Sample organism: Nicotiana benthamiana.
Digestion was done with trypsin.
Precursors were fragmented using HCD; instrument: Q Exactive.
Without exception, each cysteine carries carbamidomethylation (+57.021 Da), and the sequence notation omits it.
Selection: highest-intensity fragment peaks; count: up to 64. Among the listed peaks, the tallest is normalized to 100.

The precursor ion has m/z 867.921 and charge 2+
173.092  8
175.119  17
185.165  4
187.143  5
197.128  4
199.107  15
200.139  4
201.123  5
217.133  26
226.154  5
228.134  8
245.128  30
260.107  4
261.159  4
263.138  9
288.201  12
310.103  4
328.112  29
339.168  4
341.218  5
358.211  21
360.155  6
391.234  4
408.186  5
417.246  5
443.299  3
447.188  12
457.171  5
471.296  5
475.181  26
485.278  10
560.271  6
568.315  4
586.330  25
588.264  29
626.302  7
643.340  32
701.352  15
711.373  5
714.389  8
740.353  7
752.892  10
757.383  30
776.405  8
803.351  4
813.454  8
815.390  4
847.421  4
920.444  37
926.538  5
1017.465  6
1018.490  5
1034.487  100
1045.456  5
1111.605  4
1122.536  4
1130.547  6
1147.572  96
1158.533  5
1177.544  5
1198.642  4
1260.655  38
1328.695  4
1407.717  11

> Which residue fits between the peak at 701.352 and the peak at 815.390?
The peaks are 114.038 apart, matching asparagine (N) with residue mass 114.043.

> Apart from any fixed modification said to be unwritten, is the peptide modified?
No, none to report.

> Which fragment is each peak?
- y1, 175.12
- internal LN-CO, 200.14
- internal PF-CO, 217.13
- internal LN, 228.13
- internal PF, 245.13
- internal FL, 261.16
- y2, 288.20
- b3-H2O, 310.10
- b3, 328.11
- internal LLN, 341.22
- internal PFL, 358.21
- internal DPF, 360.16
- y3, 417.25
- a4, 447.19
- b4-H2O, 457.17
- internal PFLL, 471.30
- b4, 475.18
- a5, 560.27
- b5, 588.26
- y5, 643.34
- b6, 701.35
- y6-NH3, 740.35
- y12 2+, 752.89
- y6, 757.38
- b7, 815.39
- y7, 920.44
- y8-NH3, 1017.47
- y8, 1034.49
- y9-NH3, 1130.55
- y9, 1147.57
- y10, 1260.66
- y11, 1407.72

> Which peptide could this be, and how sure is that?
DDPFLLNYNPEELR, probability 0.99

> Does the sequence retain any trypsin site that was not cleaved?
Missed cleavages: none.

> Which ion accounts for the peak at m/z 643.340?
It is y5 at m/z 643.340: the last 5 residues (PEELR), charge 1+.